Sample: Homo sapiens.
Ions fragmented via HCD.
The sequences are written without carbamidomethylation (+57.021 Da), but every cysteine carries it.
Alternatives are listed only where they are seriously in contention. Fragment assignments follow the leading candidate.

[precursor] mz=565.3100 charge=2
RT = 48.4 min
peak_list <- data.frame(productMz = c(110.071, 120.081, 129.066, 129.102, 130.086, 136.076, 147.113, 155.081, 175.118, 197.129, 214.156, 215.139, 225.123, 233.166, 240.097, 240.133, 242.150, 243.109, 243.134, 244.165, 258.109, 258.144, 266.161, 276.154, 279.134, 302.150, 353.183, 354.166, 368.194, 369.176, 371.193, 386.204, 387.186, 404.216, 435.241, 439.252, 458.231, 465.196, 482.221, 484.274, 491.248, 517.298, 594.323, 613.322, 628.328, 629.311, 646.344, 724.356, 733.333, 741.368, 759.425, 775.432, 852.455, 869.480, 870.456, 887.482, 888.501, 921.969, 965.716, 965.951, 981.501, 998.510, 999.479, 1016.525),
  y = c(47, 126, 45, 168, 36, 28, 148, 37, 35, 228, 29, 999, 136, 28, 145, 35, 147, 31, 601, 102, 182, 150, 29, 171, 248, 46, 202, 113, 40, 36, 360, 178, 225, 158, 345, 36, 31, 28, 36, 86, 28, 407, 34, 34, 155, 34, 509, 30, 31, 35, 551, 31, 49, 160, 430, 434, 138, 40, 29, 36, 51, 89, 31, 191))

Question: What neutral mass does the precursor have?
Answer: 1128.605 Da, where the mass equals 2 times (m/z − 1.00728).

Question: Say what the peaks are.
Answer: 129.10 y1-H2O | 130.09 y1-NH3 | 147.11 y1 | 214.16 int(QL-CO) | 215.14 a2 | 225.12 b2-H2O | 240.10 int(EQ-H2O) | 242.15 int(QL) | 243.13 b2 | 258.11 int(EQ) | 258.14 y2-H2O | 276.15 y2 | 353.18 b3-H2O | 354.17 b3-NH3 | 371.19 b3 | 386.20 y3-H2O | 387.19 y3-NH3 | 404.22 y3 | 435.24 y7-H2O++ | 484.27 b4 | 517.30 y4 | 613.32 b5 | 628.33 y5-H2O | 629.31 y5-NH3 | 646.34 y5 | 759.43 y6 | 869.48 y7-H2O | 870.46 y7-NH3 | 887.48 y7 | 998.51 y8-H2O | 1016.53 y8

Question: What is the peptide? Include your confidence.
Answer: LEQLELQEK [0.99]

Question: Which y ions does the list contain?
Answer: y1, y2, y3, y4, y5, y6, y7 and y8.

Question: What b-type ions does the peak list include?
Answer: b2, b3, b4 and b5.

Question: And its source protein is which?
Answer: Transcription initiation factor TFIID subunit 7-like (TAF7L, Q5H9L4), residues 435 to 443.

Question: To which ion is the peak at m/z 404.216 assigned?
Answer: At m/z 404.216 the ion is y3, which denotes the last 3 residues (QEK), charge 1+.